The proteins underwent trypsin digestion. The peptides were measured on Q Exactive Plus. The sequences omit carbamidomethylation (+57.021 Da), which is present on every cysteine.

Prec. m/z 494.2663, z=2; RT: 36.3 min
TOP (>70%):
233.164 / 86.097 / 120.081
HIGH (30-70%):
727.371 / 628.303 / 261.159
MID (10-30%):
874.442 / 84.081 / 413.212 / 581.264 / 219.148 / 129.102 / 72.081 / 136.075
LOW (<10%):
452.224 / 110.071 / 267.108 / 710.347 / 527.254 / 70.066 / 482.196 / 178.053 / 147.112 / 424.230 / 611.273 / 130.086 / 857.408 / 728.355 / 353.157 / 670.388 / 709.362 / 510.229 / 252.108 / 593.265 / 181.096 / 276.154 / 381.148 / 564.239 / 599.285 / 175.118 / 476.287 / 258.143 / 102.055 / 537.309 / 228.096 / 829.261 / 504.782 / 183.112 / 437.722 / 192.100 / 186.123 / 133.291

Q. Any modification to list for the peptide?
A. The answer is no.

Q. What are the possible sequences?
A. LFVTNHEK - almost certain, 99%

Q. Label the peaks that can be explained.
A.
y1 147.112
y2 276.154
y3 413.212
y4 527.254
y5 628.303
y6 727.371
y7 874.442
y7^2 437.722
b2 261.159
y1-18 129.102
y1-17 130.086
y2-18 258.143
y4-17 510.229
y5-17 611.273
y6-18 709.362
y6-17 710.347
y7-17 857.408
a2 233.164
internal-NH 252.108
internal-HE 267.108
internal-TNH 353.157
internal-NHE 381.148
internal-VTNH 452.224
internal-TNHE 482.196
imm(V) 72.081
imm(K-17) 84.081
imm(L/I) 86.097
imm(E) 102.055
imm(H) 110.071
imm(F) 120.081

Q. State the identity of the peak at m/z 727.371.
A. The ion observed at m/z 727.371 is y6. It represents the last 6 residues (VTNHEK), charge 1+.

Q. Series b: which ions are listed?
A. b2.

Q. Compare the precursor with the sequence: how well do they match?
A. By calculation the m/z is 494.2665, which means an error of -0.5 ppm.